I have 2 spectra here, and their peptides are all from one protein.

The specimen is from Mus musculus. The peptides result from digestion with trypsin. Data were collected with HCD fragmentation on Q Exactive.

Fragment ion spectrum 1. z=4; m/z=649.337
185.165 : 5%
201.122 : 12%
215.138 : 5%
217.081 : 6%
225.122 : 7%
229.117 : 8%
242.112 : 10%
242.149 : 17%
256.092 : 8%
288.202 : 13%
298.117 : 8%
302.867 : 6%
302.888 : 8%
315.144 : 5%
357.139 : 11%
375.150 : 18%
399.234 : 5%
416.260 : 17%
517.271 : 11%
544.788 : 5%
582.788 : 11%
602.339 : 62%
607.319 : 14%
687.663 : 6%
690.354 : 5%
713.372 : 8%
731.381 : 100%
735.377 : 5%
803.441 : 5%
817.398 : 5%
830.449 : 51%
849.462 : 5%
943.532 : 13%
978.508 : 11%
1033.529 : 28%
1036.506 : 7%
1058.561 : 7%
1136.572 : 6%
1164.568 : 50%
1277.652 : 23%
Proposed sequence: LQVEHPVTEMITGTDLVEWQLR, probability 99%
Marked peaks: 201.122 is VT internal | 215.138 is IT internal | 217.081 is TD internal | 225.122 is b_2-NH3+ | 229.117 is VE internal | 242.149 is b_2+ | 288.202 is y_2+ | 315.144 is WQ internal | 375.150 is TGTD internal | 399.234 is y_3-NH3+ | 416.260 is y_3+ | 517.271 is b_9++ | 582.788 is b_10++ | 602.339 is y_4+ | 607.319 is b_5+ | 713.372 is y_5-H2O+ | 731.381 is y_5+ | 803.441 is b_7+ | 817.398 is b_15-H2O++ | 830.449 is y_6+ | 943.532 is y_7+ | 1033.529 is b_9+ | 1058.561 is y_8+ | 1136.572 is a_10+ | 1164.568 is b_10+ | 1277.652 is b_11+

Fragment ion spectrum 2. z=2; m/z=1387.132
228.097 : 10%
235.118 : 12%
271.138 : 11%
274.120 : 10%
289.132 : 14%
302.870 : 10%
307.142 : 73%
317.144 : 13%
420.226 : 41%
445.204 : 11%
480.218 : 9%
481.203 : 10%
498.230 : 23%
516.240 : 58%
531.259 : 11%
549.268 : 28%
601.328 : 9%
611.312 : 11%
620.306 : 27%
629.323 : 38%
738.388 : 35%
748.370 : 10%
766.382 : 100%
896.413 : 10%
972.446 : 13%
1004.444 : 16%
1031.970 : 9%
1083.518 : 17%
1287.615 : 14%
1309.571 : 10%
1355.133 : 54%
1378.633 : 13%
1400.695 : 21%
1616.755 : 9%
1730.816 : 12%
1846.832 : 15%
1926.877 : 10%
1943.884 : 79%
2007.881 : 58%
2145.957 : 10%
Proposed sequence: SSAAQAIHPGYGFLSENM(+15.99)EFAELC(+57.02)K, probability 99%
Marked peaks: 228.097 is b_3-H2O+ | 235.118 is HP internal | 271.138 is AAQ internal | 274.120 is LC(+57.02) internal | 289.132 is y_2-H2O+ | 307.142 is y_2+ | 317.144 is b_4+ | 420.226 is y_3+ | 445.204 is b_5+ | 498.230 is b_6-H2O+ | 516.240 is b_6+ | 531.259 is y_4-H2O+ | 549.268 is y_4+ | 601.328 is a_7+ | 611.312 is b_7-H2O+ | 620.306 is y_5+ | 629.323 is b_7+ | 738.388 is a_8+ | 748.370 is b_8-H2O+ | 766.382 is b_8+ | 896.413 is y_7+ | 972.446 is y_17-CH4SO++ | 1004.444 is y_17++ | 1083.518 is b_11+ | 1287.615 is b_13+ | 1309.571 is y_11-CH4SO+ | 1355.133 is prec-CH4SO++ | 1400.695 is b_14+ | 1616.755 is b_16+ | 1730.816 is b_17+ | 1846.832 is y_16-CH4SO+ | 1943.884 is y_17-CH4SO+ | 2007.881 is y_17+

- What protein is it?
  Methylcrotonoyl-CoA carboxylase subunit alpha, mitochondrial (Mccc1, Q99MR8).

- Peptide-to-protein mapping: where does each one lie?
  SSAAQAIHPGYGFLSENMEFAELCK (115-139), LQVEHPVTEMITGTDLVEWQLR (336-357).

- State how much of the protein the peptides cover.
  Residues covered: 47; residues in the protein: 717; coverage: 7%.